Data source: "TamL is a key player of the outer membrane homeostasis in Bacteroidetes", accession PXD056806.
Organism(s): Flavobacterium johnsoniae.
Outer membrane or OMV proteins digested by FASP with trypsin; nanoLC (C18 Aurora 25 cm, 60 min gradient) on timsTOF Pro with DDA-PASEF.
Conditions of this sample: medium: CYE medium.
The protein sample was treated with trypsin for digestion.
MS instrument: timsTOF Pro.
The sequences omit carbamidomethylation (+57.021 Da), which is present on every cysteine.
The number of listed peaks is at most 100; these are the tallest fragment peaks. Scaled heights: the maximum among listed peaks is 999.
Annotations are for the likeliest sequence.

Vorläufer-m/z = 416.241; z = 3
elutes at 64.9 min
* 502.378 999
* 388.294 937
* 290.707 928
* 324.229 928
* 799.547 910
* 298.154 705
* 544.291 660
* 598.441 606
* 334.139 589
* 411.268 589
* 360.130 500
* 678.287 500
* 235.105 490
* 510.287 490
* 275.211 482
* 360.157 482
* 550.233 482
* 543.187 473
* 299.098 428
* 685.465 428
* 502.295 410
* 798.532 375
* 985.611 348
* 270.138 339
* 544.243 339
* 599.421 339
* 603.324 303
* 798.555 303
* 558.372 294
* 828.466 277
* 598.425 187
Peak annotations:
mz,ion
388.294,y3
324.229,int PLI
334.139,b3
235.105,a2
275.211,y2
685.465,y6
544.243,b5-H2O
798.555,y7
598.425,y5
Potential peptides:
#1 DFADLSPLIKK (0.99)
PTMs: none; Chemical formula: C58H95N13O17; Monoisotopic mass: 1245.6969 Da; Intensity explained: 29%; Cleavages seen: 6 of 10; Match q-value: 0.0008; Order not shown by the fragments: D1-A3, P7-L8